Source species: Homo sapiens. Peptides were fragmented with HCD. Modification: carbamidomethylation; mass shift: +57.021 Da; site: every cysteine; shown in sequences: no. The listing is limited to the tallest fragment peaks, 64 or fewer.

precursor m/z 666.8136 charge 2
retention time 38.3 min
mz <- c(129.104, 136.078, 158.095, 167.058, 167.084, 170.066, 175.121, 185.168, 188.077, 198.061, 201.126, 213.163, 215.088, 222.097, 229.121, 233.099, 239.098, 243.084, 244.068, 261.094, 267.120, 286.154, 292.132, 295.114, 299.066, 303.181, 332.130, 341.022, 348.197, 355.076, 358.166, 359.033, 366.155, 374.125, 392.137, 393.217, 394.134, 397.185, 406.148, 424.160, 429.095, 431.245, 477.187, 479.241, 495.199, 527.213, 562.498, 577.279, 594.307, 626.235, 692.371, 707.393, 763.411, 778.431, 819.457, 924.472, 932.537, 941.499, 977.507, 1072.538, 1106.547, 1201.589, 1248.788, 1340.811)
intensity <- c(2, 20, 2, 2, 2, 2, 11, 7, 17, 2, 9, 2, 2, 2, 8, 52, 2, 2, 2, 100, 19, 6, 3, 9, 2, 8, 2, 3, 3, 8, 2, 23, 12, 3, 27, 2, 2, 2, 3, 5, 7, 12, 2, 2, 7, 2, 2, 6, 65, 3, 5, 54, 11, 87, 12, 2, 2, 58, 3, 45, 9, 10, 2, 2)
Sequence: MEMYAIYQQR, confident
Modified residues: none; Elemental formula: C58H89N15O17S2; Monoisotopic mass: 1331.6002 Da; Error: +9.3 ppm; Cleavages seen: 9 of 9; From protein: Sterile alpha motif domain-containing protein 7 (SAMD7, Q7Z3H4); Protein positions: 100-109; Measured neutral mass: 1331.613 Da
Peaks accounted for: 175.121: y1, 303.181: y2, 431.245: y3, 594.307: y4, 707.393: y5, 778.431: y6, 941.499: y7, 1072.538: y8, 1201.589: y9, 261.094: b2, 392.137: b3, 626.235: b5, 158.095: y1-NH3, 286.154: y2-NH3, 577.279: y4-NH3, 924.472: y7-NH3, 243.084: b2-H2O, 374.125: b3-H2O, 233.099: a2, 267.120: internal MY-CO, 292.132: internal YQ, 295.114: internal MY, 348.197: internal YAI, 366.155: internal MYA, 406.148: internal EMY-H2O, 424.160: internal EMY, 479.241: internal MYAI, 495.199: internal EMYA, 136.078: Y immonium